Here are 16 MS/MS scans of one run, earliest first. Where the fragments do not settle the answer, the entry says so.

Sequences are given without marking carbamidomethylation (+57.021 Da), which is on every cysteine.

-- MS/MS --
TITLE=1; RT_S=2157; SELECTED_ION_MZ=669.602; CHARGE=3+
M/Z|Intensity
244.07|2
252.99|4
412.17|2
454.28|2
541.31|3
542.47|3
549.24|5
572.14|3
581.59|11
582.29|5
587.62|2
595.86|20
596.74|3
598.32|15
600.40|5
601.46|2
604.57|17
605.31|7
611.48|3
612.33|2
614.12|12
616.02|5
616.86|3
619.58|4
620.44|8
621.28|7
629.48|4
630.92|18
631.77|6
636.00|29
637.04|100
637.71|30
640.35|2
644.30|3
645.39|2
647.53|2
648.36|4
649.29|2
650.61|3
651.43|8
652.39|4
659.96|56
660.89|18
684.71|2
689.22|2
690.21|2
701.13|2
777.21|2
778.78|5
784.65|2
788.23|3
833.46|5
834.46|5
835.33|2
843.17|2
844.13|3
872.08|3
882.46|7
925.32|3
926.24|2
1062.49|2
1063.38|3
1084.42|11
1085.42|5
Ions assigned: 244.07 -> y2 +PK; 541.31 -> y5 +PAE; 595.86 -> y11²⁺; 614.12 -> y17³⁺; 833.46 -> b16-H3PO4²⁺; 581.59 -> y16³⁺ or y17-H3PO4³⁺; 637.04 -> precursor-H3PO4³⁺
Best match: S[+79.9663]PGEAKS[+79.9663]PGEAKS[+79.9663]PAEPK
Estimated probability: 95%
Protein: Neurofilament heavy polypeptide (Nefh, P19246); Stretches of unproven order: P2-S7, P8-S13, P14-E16, P17-K18

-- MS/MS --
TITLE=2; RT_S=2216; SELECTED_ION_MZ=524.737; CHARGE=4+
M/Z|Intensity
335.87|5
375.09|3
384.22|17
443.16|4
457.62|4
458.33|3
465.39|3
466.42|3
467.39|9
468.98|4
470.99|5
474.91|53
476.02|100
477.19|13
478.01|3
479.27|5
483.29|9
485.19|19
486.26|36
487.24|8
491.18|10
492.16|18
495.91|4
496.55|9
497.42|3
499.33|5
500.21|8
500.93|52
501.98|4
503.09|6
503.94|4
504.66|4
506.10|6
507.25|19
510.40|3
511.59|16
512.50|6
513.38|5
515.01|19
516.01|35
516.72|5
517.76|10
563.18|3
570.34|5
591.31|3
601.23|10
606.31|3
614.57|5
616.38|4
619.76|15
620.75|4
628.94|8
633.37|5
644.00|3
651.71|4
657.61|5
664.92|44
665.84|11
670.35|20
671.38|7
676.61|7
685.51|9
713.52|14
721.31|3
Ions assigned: 563.18 -> y5; 664.92 -> y11²⁺; 713.52 -> y12²⁺ +P; 476.02 -> y12³⁺; 670.35 -> b6; 384.22 -> b7²⁺ +P; 671.38 -> b6 iso1
Best match: VVREDAPPEDKES[+79.9663]ESEAK with an M+1 precursor
Estimated probability: 25%
Alternative assignments: VVREDAPPEDKESES[+79.9663]EAK with an M+1 precursor (15%)
Too few site-determining ions to place the modification firmly.

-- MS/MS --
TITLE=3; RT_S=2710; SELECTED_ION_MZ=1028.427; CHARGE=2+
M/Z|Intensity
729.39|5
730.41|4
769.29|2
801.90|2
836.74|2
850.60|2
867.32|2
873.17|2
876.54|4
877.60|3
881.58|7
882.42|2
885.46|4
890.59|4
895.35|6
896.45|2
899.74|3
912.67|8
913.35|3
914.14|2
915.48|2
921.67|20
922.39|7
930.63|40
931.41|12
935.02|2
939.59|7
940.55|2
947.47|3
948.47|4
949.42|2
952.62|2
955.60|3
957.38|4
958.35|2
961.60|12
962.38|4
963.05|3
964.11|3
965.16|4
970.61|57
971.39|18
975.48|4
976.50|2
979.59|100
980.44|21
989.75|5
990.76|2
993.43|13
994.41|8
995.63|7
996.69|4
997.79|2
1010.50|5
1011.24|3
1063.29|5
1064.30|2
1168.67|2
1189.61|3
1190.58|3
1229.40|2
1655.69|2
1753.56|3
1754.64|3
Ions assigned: 729.39 -> y6; 993.43 -> y8 +PS[+79.9663]; 1189.61 -> y10 +PV; 1063.29 -> b9; 1753.56 -> b15; 895.35 -> y8-H3PO4; 975.48 -> y8-H2O; 885.46 -> y15-H3PO4²⁺; 769.29 -> b7-H3PO4; 965.16 -> b9-H3PO4; 1229.40 -> b11-H3PO4; 1655.69 -> b15-H3PO4; 979.59 -> precursor-H3PO4²⁺; 1064.30 -> b9 iso1; 1754.64 -> b15 iso1
Best match: TSS[+79.9663]KESS[+79.9663]PVPS[+79.9663]PTLDRK
Estimated probability: 60%
Alternative assignments: TSS[+79.9663]KES[+79.9663]SPVPS[+79.9663]PTLDRK (15%); TS[+79.9663]SKESS[+79.9663]PVPS[+79.9663]PTLDRK (5%); T[+79.9663]SSKESS[+79.9663]PVPS[+79.9663]PTLDRK (5%)
Too few site-determining ions to place the modification firmly.
Protein: Spectrin beta chain, non-erythrocytic 1 (Sptbn1, Q62261)

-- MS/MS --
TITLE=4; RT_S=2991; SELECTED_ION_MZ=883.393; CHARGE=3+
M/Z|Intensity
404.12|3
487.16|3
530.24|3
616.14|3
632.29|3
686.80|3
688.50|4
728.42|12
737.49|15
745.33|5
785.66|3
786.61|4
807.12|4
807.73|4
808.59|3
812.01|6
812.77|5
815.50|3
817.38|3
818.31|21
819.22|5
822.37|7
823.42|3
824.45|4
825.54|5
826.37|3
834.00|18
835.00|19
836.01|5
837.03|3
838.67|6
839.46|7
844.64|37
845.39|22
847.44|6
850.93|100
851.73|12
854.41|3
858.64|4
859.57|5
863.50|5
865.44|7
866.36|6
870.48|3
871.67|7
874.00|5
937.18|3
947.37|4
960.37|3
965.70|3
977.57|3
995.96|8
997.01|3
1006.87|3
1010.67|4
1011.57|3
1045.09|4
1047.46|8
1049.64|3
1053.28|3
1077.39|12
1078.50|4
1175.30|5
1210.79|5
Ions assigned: 822.37 -> y7; 1077.39 -> y10 +PAS; 995.96 -> y18²⁺; 530.24 -> b5; 728.42 -> y13-H2O²⁺; 686.80 -> b13-H3PO4²⁺; 737.49 -> y13²⁺ or b14-H3PO4²⁺; 835.00 -> b15²⁺ or b23³⁺; 850.93 -> precursor-H3PO4³⁺; 823.42 -> y7 iso1; 1078.50 -> y10 iso1
Best match: DIATEKPGS[+79.9663]PVKS[+79.9663]TPASPVQS[+79.9663]PSK
Estimated probability: 30%
Alternative assignments: DIATEKPGS[+79.9663]PVKST[+79.9663]PASPVQS[+79.9663]PSK (20%); DIATEKPGS[+79.9663]PVKSTPAS[+79.9663]PVQS[+79.9663]PSK (10%); DIATEKPGS[+79.9663]PVKS[+79.9663]TPASPVQSPS[+79.9663]K (5%)
Too few site-determining ions to place the modification firmly.

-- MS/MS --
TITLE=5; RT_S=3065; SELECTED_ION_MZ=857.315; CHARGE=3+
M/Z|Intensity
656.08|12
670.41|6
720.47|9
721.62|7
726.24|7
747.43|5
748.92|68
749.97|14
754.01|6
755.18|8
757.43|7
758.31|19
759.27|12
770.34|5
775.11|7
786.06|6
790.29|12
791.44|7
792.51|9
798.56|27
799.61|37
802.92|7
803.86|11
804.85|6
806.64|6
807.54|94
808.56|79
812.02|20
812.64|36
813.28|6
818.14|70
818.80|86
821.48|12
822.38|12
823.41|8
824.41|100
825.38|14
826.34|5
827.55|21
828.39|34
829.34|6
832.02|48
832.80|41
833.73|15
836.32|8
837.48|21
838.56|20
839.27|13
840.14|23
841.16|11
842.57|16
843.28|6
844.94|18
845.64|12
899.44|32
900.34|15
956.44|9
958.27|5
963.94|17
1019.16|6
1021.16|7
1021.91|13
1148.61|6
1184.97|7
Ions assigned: 720.47 -> y12²⁺; 748.92 -> y13²⁺ +G; 798.56 -> y14²⁺ +V; 899.44 -> y16²⁺ +SD; 963.94 -> y17²⁺ +E; 1021.91 -> y18²⁺ +D; 1184.97 -> y20²⁺ +S[+79.9663]C; 812.64 -> b14²⁺; 824.41 -> precursor-H3PO4³⁺
Best match: EAS[+79.9663]CDESDVGTNDYDMEHSTVK with an M+1 precursor
Estimated probability: 85%
Protein: Zinc finger and BTB domain-containing protein 18 (Zbtb18, Q9WUK6); Stretches of unproven order: E1-A2, S3-C4, S7-D8, T11-Y14, D15-K22

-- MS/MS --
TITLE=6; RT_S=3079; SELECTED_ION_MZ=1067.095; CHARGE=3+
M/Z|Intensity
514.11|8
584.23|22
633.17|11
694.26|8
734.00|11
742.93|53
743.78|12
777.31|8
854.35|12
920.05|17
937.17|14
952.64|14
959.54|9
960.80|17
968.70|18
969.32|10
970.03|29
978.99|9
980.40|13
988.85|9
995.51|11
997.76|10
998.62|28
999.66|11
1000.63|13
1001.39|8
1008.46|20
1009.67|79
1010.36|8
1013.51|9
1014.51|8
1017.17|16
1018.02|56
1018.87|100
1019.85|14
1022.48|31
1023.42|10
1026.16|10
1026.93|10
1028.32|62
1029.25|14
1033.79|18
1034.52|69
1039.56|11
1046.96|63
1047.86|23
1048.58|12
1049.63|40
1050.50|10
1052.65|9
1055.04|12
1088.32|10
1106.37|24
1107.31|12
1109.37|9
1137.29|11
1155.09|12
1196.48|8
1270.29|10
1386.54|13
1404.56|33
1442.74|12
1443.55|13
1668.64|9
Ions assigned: 584.23 -> y5; 980.40 -> y9; 742.93 -> y13²⁺; 998.62 -> y17²⁺; 1046.96 -> y18²⁺ +P; 1155.09 -> y20²⁺ +TD; 1270.29 -> y22²⁺ +TE; 1442.74 -> y25²⁺ +GCQ; 1106.37 -> b11; 1386.54 -> y13-H3PO4; 777.31 -> y14-H3PO4²⁺; 514.11 -> b6-H2O; 694.26 -> y12²⁺ or y13-H3PO4²⁺; 1034.52 -> precursor-H3PO4³⁺; 1107.31 -> b11 iso1
Best match: GGSLGCQTETDPDTQS[+79.9663]PPYM[+15.9949]GATS[+79.9663]PPKDK with an M+1 precursor
Estimated probability: 75%
Alternative assignments: GGSLGCQTETDPDTQS[+79.9663]PPYM[+15.9949]GAT[+79.9663]SPPKDK with an M+1 precursor (10%)
Too few site-determining ions to place the modification firmly.
Protein: Protein piccolo (Pclo, Q9QYX7)

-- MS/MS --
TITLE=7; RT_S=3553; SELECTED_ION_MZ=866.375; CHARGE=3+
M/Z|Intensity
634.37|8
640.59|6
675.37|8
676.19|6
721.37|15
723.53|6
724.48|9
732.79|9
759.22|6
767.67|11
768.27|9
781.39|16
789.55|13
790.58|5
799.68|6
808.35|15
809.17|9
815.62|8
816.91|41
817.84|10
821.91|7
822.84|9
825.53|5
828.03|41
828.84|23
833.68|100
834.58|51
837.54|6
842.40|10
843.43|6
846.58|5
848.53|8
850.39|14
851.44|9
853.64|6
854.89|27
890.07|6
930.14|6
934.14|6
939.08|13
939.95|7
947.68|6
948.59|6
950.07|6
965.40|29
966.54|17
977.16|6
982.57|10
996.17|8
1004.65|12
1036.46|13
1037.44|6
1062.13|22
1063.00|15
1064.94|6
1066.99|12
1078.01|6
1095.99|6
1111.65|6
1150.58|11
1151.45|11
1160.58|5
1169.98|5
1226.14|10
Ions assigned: 634.37 -> y6; 721.37 -> y7 +S; 850.39 -> y8 +E; 965.40 -> y9 +D; 1036.46 -> y10 +A; 1150.58 -> y11 +N; 854.89 -> y16²⁺; 724.48 -> b12²⁺; 781.39 -> b13²⁺ +N; 816.91 -> b14²⁺ +A; 939.08 -> b16²⁺ +DE; 982.57 -> b17²⁺ +S; 1226.14 -> b22²⁺; 675.37 -> b12-H3PO4²⁺; 825.53 -> b15-H3PO4²⁺; 890.07 -> b16-H3PO4²⁺; 833.68 -> precursor-H3PO4³⁺; 851.44 -> y8 iso1; 966.54 -> y9 iso1
Best match: IS[+79.9663]ENYSDKSDVENADESSSSILK
Estimated probability: 75%
Alternative assignments: ISENYS[+79.9663]DKSDVENADESSSSILK (20%)
Too few site-determining ions to place the modification firmly.
Protein: Electrogenic sodium bicarbonate cotransporter 1 (Slc4a4, O88343)

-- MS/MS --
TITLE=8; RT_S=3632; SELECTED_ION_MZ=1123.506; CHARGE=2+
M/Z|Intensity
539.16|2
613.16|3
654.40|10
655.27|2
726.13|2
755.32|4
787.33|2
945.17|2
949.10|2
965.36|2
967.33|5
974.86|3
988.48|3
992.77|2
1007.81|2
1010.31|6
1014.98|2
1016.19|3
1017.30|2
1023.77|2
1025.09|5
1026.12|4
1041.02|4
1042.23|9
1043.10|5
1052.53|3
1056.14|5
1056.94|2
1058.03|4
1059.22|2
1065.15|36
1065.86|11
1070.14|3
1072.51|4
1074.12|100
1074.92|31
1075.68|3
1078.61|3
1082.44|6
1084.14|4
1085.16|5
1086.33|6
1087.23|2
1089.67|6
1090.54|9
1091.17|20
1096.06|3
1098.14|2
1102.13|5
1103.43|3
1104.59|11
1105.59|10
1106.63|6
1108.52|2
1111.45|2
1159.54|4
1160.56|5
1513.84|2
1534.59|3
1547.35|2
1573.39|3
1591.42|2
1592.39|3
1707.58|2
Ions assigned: 654.40 -> y6; 755.32 -> y7 +T; 1072.51 -> y10 +STE; 1159.54 -> y11 +S; 1534.59 -> y14 +IM[+15.9949]D; 539.16 -> b5; 1086.33 -> b10; 1591.42 -> b15; 613.16 -> b7-H3PO4; 726.13 -> b8-H3PO4; 988.48 -> b10-H3PO4; 1573.39 -> b15-H2O; 1074.12 -> precursor-H3PO4²⁺; 655.27 -> y6 iso1; 1087.23 -> b10 iso1
Best match: KAGS[+79.9663]DGDIM[+15.9949]DSSTETPPISIK with an M+1 precursor
Estimated probability: 90%
Protein: Capping protein, Arp2/3 and myosin-I linker protein 2 (Carmil2, Q3V3V9); Stretches of unproven order: K1-D5, G6-D7, I8-D10, S12-E14, P16-K21

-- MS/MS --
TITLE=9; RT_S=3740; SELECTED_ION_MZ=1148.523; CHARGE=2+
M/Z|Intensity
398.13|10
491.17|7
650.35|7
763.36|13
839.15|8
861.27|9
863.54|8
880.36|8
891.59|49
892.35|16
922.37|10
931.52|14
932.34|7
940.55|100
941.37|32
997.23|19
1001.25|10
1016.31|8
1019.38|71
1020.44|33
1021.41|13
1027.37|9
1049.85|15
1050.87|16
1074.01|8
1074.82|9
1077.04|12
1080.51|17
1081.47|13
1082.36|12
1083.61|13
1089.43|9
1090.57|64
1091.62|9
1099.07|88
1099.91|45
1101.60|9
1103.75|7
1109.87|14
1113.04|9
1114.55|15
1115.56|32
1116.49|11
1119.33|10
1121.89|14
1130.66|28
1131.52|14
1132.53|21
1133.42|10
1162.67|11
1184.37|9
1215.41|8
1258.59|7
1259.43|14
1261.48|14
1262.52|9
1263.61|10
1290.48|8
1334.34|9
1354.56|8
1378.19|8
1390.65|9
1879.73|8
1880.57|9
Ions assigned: 922.37 -> y9; 1019.38 -> y10 +P; 1132.53 -> y11 +L; 1261.48 -> y12 +E; 1390.65 -> y13 +E; 1879.73 -> y17; 940.55 -> y17²⁺; 997.23 -> y18²⁺ +L; 1114.55 -> y11-H2O; 1115.56 -> y11-NH3; 931.52 -> y17-H2O²⁺; 398.13 -> b4-H2O; 1016.31 -> b9-H2O; 1258.59 -> b11-H2O; 1259.43 -> b11-NH3; 891.59 -> y17-H3PO4²⁺ or y16²⁺; 1099.07 -> precursor-H3PO4²⁺; 1020.44 -> y10 iso1; 1116.49 -> y11-NH3 iso1; 1133.42 -> y11 iso1; 1262.52 -> y12 iso1; 1880.57 -> y17 iso1
Best match: QSSLPS[+79.9663]PQEELPSSNATSVEK with an M+1 precursor
Estimated probability: 90%
Protein: ubiquitinyl hydrolase 1 (Usp35, M0QWN7); Stretches of unproven order: Q1-S3, P5-Q8, S13-K21

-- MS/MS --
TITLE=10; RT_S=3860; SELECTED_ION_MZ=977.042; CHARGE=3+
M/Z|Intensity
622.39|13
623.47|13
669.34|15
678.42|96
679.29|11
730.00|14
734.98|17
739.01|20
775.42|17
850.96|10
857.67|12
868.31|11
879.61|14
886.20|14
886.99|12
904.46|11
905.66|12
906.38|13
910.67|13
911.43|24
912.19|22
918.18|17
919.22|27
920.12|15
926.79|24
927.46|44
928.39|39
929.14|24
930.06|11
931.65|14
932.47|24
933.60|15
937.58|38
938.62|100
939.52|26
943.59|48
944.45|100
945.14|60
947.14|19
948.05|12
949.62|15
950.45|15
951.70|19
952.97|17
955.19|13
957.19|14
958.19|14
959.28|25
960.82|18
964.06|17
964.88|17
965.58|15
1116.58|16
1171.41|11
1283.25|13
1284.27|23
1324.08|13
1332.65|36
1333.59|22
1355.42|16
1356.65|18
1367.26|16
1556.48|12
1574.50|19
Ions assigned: nothing assigned
Best match: unknown

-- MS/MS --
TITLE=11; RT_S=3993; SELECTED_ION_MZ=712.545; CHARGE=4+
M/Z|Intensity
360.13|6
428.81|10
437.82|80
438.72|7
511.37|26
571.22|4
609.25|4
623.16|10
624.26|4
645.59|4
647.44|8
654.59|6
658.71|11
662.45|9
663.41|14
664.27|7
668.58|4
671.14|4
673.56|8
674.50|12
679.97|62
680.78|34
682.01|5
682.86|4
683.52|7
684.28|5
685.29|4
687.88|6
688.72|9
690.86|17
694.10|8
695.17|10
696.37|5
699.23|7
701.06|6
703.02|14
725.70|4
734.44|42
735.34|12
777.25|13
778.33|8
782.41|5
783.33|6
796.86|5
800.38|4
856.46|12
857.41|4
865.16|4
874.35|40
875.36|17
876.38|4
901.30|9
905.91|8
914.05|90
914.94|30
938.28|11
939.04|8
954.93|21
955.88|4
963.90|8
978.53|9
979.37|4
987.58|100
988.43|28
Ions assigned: 662.45 -> y6; 777.25 -> y7 +D; 874.35 -> y8 +P; 437.82 -> y8²⁺; 511.37 -> y9²⁺ +F; 690.86 -> y12²⁺ +PFD; 734.44 -> b14²⁺; 914.05 -> b17²⁺ +PFD; 987.58 -> b18²⁺ +F; 865.16 -> b17-H3PO4²⁺; 938.28 -> b18-H3PO4²⁺; 978.53 -> b18-H2O²⁺; 856.46 -> b16²⁺ or y8-H2O; 778.33 -> y7 iso1; 875.36 -> y8 iso1
Best match: M[+15.9949]GQAGSTISN[+0.9840]S[+79.9663]HAQPFDFPDDSQNAK
Estimated probability: 50%
Alternative assignments: M[+15.9949]GQAGSTISNS[+79.9663]HAQ[+0.9840]PFDFPDDSQNAK (20%); M[+15.9949]GQ[+0.9840]AGSTISNS[+79.9663]HAQPFDFPDDSQNAK (15%)
Protein: Gap junction alpha-1 protein (Gja1, P23242)

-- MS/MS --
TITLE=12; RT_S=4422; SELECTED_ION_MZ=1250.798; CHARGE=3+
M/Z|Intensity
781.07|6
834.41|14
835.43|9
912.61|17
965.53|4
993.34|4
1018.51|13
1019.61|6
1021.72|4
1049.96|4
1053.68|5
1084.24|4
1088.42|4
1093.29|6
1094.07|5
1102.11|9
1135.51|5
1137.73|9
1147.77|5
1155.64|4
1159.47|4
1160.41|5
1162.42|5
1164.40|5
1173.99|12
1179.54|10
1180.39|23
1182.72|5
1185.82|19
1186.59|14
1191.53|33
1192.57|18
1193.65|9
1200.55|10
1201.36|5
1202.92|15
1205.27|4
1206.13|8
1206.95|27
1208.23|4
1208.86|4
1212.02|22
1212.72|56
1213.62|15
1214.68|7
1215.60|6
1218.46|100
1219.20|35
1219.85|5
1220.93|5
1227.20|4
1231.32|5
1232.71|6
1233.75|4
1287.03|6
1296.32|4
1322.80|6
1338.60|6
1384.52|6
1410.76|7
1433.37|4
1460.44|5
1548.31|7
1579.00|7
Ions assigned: 834.41 -> y7; 965.53 -> y8 +M; 1191.53 -> y10 +PE; 912.61 -> y16²⁺; 1018.51 -> y18²⁺ +PD; 1102.11 -> y19²⁺ +S[+79.9663]; 1159.47 -> y20²⁺ +D; 1433.37 -> b13; 1548.31 -> b14 +D; 993.34 -> b18-H3PO4²⁺; 1218.46 -> precursor-H3PO4³⁺; 835.43 -> y7 iso1; 1192.57 -> y10 iso1
Best match: GPSS[+79.9663]QEDES[+79.9663]GGLEDS[+79.9663]PDRGACSTPEMPQFESVK
Estimated probability: 30%
Alternative assignments: GPS[+79.9663]SQEDES[+79.9663]GGLEDS[+79.9663]PDRGACSTPEMPQFESVK (30%); GPS[+79.9663]S[+79.9663]QEDESGGLEDS[+79.9663]PDRGACSTPEMPQFESVK (20%)
Too few site-determining ions to place the modification firmly.
Protein: Band 4.1-like protein 1 (Epb41l1, Q9Z2H5)

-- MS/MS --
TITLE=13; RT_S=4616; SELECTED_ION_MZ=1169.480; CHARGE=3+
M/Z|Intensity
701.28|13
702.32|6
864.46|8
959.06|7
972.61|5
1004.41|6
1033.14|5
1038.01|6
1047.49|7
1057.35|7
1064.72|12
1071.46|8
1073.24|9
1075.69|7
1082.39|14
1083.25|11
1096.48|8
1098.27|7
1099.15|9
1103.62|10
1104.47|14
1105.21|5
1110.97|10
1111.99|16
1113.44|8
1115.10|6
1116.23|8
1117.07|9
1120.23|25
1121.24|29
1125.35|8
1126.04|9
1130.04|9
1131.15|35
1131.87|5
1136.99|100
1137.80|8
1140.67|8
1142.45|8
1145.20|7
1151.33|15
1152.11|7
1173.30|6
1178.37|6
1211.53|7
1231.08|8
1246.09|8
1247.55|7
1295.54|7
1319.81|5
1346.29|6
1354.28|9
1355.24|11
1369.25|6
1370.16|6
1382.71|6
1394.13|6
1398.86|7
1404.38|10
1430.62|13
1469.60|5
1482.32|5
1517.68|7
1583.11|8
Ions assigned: 701.28 -> y6; 864.46 -> y7 +Y; 1096.48 -> y18²⁺; 1482.32 -> y25²⁺; 1131.15 -> y29³⁺; 1004.41 -> b9; 1142.45 -> y9-H2O; 1047.49 -> y18-H3PO4²⁺; 1104.47 -> y19-H3PO4²⁺; 1246.09 -> y22-H3PO4²⁺; 1319.81 -> y23-H3PO4²⁺; 1116.23 -> b20-H2O²⁺; 1354.28 -> b24-H3PO4²⁺; 1136.99 -> precursor-H3PO4³⁺; 702.32 -> y6 iso1
Best match: NLNNSNLFSPVNHDSEDLAS[+79.9663]PS[+79.9663]EYPENGER with an M+1 precursor
Estimated probability: 20%
Alternative assignments: NLNNSNLFS[+79.9663]PVNHDSEDLAS[+79.9663]PSEYPENGER with an M+1 precursor (15%); NLNNSNLFSPVNHDS[+79.9663]EDLAS[+79.9663]PSEYPENGER with an M+1 precursor (10%); NLNNSNLFS[+79.9663]PVNHDS[+79.9663]EDLASPSEYPENGER with an M+1 precursor (5%)
Too few site-determining ions to place the modification firmly.

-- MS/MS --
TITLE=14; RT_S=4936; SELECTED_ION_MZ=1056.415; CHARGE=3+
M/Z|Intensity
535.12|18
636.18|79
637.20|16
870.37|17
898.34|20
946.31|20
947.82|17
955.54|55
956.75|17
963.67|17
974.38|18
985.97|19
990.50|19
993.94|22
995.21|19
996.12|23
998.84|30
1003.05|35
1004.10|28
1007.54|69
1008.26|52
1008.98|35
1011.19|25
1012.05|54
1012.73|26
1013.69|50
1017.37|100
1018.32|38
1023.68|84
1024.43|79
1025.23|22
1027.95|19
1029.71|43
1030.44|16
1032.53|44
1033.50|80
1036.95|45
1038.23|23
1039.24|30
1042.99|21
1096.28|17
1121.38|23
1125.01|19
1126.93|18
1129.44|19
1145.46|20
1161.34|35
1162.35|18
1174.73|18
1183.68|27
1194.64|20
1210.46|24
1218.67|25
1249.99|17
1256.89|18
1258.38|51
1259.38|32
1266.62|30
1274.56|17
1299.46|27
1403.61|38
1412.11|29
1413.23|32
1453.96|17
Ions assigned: 535.12 -> y5; 636.18 -> y6 +T; 1121.38 -> y11; 947.82 -> y17²⁺; 1274.56 -> b11; 1266.62 -> b22²⁺; 898.34 -> y17-H3PO4²⁺; 1161.34 -> b10 or b21-H3PO4²⁺; 1174.73 -> b20²⁺ or y21²⁺; 1453.96 -> y26²⁺ or b26²⁺; 637.20 -> y6 iso1
Best match: M[+15.9949]NVPETMNEVLDMS[+79.9663]DDEGEDAITGDTDK
Estimated probability: 70%
Alternative assignments: MNVPET[+79.9663]M[+15.9949]NEVLDMSDDEGEDAITGDTDK (5%)
Too few site-determining ions to place the modification firmly.

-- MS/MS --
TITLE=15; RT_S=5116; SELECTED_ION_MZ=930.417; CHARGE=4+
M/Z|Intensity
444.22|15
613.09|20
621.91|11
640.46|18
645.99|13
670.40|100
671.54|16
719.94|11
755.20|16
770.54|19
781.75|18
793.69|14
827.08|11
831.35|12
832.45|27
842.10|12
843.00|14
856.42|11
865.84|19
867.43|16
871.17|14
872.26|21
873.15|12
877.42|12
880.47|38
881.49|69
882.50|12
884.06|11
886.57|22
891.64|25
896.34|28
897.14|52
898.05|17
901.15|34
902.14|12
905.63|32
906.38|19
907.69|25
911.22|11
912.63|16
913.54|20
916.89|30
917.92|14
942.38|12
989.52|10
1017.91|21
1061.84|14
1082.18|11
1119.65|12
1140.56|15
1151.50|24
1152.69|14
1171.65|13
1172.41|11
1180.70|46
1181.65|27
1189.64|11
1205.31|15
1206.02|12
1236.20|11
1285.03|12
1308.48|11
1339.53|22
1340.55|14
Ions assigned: 1339.53 -> y13; 670.40 -> y13²⁺; 719.94 -> y14²⁺ +V; 770.54 -> y15²⁺ +T; 827.08 -> y16²⁺ +L; 1017.91 -> y20²⁺; 1061.84 -> y21²⁺ +S; 1205.31 -> y24²⁺ +GDD; 877.42 -> b8; 1308.48 -> b13; 989.52 -> b20²⁺; 881.49 -> b18-H2O²⁺; 1180.70 -> b24-H2O²⁺; 905.63 -> precursor-H3PO4⁴⁺; 1340.55 -> y13 iso1
Best match: VGLVEDS[+79.9663]PSTAGDGDDSPVVSLTVPSTS[+79.9663]PPSSSGLSR with an M+2 precursor
Estimated probability: 30%
Alternative assignments: VGLVEDS[+79.9663]PSTAGDGDDSPVVSLTVPSTSPPSSSGLS[+79.9663]R with an M+2 precursor (5%); VGLVEDSPSTAGDGDDS[+79.9663]PVVSLTVPSTS[+79.9663]PPSSSGLSR with an M+2 precursor (5%); VGLVEDS[+79.9663]PSTAGDGDDSPVVSLTVPSTSPPSSS[+79.9663]GLSR with an M+2 precursor (5%)
Too few site-determining ions to place the modification firmly.

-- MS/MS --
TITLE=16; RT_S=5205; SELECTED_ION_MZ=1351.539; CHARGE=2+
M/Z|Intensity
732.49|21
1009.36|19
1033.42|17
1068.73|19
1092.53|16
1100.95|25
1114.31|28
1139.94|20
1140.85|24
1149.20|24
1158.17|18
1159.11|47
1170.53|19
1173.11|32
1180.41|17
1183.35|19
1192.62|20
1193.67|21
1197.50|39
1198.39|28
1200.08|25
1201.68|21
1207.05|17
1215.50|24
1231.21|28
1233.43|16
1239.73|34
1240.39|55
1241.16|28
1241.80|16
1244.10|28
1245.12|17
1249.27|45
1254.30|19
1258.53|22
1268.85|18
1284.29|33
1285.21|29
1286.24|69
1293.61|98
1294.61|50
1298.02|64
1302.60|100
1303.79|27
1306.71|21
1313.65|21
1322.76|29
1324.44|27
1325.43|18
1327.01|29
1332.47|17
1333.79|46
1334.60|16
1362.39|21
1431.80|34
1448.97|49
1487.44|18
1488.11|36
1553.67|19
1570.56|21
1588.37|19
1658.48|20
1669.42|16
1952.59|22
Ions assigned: 1114.31 -> y10; 1215.50 -> y11 +T; 732.49 -> b6; 1033.42 -> b9 +GN[+0.9840]E; 1487.44 -> b13; 1588.37 -> b14 +T; 1207.05 -> b21²⁺; 1570.56 -> b14-H2O; 1158.17 -> b21-H3PO4²⁺; 1201.68 -> b22-H3PO4²⁺; 1092.53 -> a10; 1302.60 -> precursor-H3PO4²⁺
Best match: DKEETEGN[+0.9840]ESS[+79.9663]EATS[+79.9663]PVNAIYSLA
Estimated probability: 35%

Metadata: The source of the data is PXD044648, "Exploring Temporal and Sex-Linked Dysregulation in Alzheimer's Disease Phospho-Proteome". Organism(s): Mus musculus. Hippocampus lysed in 2% SDS with protease/phosphatase inhibitors, FASP digestion with LysC/trypsin, C18 desalting, TiO2 phosphopeptide enrichment; 300 ng injected, randomized; NanoAcquity UPLC with Orbitrap Elite LC-MS/MS. Sample conditions: material: hippocampus; time: 9 months of age; extract: TiO2-enriched phosphopeptides. Digestion: trypsin. Acquired on LTQ Orbitrap Elite with CID. MS2 resolution: low (0.5 m/z tolerance).